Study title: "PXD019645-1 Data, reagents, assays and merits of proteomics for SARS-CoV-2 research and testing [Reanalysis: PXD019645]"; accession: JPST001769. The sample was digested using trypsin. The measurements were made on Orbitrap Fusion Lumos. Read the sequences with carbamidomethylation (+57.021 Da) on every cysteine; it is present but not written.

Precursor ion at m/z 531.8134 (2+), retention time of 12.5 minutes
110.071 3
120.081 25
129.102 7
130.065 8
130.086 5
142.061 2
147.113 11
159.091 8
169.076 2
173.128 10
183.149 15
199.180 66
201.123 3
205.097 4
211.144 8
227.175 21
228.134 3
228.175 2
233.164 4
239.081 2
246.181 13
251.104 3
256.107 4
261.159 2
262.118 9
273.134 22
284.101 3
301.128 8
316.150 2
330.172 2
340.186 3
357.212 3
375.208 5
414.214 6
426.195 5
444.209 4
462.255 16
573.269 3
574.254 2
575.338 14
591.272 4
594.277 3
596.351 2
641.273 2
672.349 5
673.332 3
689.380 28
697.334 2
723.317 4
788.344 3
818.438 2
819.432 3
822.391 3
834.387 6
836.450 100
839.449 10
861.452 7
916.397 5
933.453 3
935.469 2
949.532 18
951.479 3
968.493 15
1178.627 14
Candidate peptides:
- LLFNLSEVK [99%]
Calculated monoisotopic mass: 1061.6121 Da
Explained intensity: 63%
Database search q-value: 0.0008
Ion assignments:
- 120.081: imm(F)
- 129.102: y1-18
- 130.086: y1-17
- 147.113: y1
- 173.128: int LS-28
- 199.180: a2
- 201.123: int LS
- 227.175: b2
- 228.134: int NL
- 233.164: int LF-28
- 246.181: y2
- 261.159: int LF
- 262.118: int FN
- 316.150: int SEV
- 357.212: y3-18
- 444.209: int NLSE
- 462.255: y4
- 575.338: y5
- 672.349: y6-17
- 689.380: y6
- 818.438: y7-18
- 836.450: y7
- 949.532: y8